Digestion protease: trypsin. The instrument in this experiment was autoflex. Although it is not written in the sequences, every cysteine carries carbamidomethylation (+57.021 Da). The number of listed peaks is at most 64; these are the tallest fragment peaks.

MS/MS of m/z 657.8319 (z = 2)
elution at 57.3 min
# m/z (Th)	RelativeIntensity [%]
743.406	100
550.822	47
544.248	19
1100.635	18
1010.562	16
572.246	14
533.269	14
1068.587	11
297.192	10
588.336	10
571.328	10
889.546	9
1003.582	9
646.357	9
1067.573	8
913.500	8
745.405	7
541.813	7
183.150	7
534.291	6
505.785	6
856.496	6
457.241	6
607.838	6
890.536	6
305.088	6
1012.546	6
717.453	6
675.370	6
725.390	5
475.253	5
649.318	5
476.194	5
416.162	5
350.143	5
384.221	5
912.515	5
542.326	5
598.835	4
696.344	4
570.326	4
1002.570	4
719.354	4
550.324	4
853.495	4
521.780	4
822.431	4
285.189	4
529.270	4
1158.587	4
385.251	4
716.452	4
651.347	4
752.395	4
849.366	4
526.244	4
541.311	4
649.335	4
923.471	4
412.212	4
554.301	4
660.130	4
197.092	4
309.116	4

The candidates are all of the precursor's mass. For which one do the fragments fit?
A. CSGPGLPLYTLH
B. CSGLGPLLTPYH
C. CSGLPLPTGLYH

Which one? A, CSGPGLPLYTLH.

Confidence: almost certain, 99%
Peak annotations: 533.27 y4, 646.36 y5, 743.41 y6, 856.50 y7, 913.50 y8, 1010.56 y9, 505.79 y9++, 1067.57 y10, 534.29 y10++, 305.09 b3, 572.25 b6, 725.39 y6-H2O, 544.25 a6, 649.32 precursor-NH3++, 475.25 int. PLYT, 588.34 int. PLYTL